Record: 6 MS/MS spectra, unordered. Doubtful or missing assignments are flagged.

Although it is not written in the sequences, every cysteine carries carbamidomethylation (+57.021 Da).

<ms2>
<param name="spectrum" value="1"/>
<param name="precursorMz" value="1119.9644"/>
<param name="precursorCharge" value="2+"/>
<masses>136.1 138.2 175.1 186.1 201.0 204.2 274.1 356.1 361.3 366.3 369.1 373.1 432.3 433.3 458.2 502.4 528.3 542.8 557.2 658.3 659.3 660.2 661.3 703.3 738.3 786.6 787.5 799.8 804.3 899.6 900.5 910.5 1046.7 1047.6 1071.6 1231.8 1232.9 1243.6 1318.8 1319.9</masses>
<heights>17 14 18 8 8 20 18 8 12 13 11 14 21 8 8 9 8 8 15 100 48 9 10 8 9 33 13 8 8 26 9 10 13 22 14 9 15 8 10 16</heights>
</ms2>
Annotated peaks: imm(Y) = 136.1, y1 = 175.1, b2 = 201.0, y2 = 361.3, y3 = 432.3, y3 iso1 = 433.3, b4-H2O = 458.2, y5 = 658.3, y5 iso1 = 659.3, y6 = 786.6, y6 iso1 = 787.5, y7 = 899.6, y7 iso1 = 900.5, b8-H3PO4 = 910.5, y8 = 1046.7, y10 = 1231.8
Possible sequences: {"LSDCSDYS[+79.9663]GQFLQPEAWR": "favoured, 65%", "LSDCS[+79.9663]DYSGQFLQPEAWR": "outside chance, 20%", "LS[+79.9663]DCSDYSGQFLQPEAWR": "outside chance, 10%"}
Protein match: Voltage-dependent calcium channel gamma-7 subunit (CACNG7, P62955)
Protein's organism: Homo sapiens

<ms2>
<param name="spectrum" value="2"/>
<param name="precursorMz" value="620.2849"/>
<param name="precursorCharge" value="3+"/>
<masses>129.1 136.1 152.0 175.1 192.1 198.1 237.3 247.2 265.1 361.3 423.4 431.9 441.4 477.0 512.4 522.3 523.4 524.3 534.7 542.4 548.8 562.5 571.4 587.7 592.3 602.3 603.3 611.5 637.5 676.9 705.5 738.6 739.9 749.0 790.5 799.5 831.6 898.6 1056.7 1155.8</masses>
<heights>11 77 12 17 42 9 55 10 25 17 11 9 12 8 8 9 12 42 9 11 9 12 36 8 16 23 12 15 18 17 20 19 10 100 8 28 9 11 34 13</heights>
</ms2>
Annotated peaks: imm(Y) = 136.1, y1 = 175.1, a2 = 237.3, b2-H2O = 247.2, b2 = 265.1, y3 = 361.3, b10-H3PO4++ = 512.4, y4 = 524.3, p-H3PO4+++ = 587.7, y5 = 637.5, y12-H3PO4++ = 676.9, b7-H3PO4 or y13-H3PO4++ = 705.5, y6 = 738.6, y14-H3PO4++ = 749.0, y15-H3PO4++ = 799.5, y7 = 898.6, y9 = 1056.7, y10 = 1155.8
Possible sequences: {"YTSGS[+79.9663]KVGTCTLYSVR": "uncertain, 60%", "YTSGSKVGT[+79.9663]CTLYSVR": "outside chance, 20%", "YTS[+79.9663]GSKVGTCTLYSVR": "outside chance, 15%"}
Protein match: Phospholipase D2 (PLD2, O14939)
Protein's organism: Homo sapiens

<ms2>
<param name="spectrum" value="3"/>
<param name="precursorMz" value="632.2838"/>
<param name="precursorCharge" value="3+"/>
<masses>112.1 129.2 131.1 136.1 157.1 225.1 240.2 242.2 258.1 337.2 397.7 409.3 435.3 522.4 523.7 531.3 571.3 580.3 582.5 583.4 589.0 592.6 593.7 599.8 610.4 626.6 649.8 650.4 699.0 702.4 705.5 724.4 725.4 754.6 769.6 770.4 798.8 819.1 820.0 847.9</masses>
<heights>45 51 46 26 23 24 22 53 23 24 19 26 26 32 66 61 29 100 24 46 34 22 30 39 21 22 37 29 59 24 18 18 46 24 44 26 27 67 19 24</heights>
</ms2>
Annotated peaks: no assignments
Possible sequences: unidentified

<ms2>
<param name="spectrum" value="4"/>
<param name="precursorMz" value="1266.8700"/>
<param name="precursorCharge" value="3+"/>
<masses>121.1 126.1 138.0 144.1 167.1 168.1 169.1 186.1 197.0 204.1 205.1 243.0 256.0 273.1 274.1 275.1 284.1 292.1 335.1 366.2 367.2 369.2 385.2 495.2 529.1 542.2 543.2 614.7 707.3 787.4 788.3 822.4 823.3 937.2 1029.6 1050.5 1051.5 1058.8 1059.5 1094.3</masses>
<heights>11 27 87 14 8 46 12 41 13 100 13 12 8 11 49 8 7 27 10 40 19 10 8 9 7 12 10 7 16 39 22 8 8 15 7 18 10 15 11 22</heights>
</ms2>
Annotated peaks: no assignments
Possible sequences: no reliable match

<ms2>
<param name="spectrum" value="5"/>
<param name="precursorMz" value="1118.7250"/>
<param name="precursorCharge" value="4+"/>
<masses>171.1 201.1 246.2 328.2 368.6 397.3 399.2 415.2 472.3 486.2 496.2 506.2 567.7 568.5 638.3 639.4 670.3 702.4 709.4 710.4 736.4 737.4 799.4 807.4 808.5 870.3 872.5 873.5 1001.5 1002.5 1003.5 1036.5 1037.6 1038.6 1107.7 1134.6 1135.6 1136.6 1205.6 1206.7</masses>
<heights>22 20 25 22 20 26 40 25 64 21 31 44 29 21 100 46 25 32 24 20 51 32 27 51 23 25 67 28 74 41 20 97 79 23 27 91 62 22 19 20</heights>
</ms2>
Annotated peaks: no assignments
Possible sequences: none found

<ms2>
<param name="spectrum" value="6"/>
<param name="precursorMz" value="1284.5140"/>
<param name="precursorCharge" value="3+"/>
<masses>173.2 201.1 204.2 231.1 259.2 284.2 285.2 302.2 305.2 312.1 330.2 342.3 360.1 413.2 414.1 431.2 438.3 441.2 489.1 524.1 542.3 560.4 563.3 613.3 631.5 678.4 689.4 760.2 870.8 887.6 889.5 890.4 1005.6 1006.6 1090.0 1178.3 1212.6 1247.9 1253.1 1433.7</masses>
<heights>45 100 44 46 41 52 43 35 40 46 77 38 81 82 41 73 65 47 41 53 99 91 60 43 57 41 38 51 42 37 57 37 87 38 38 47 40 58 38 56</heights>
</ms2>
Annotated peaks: no assignments
Possible sequences: none found

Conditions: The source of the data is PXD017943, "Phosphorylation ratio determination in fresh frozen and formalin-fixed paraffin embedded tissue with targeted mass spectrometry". Species of origin: Homo sapiens. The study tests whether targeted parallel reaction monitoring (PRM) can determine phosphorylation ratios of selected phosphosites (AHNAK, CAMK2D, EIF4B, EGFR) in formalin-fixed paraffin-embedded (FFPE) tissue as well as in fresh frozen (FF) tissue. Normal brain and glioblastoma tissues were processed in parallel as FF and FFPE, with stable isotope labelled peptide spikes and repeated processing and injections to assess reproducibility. Instrument for these spectra: Orbitrap Fusion Lumos. Expect fragment mass errors of up to 0.5 m/z.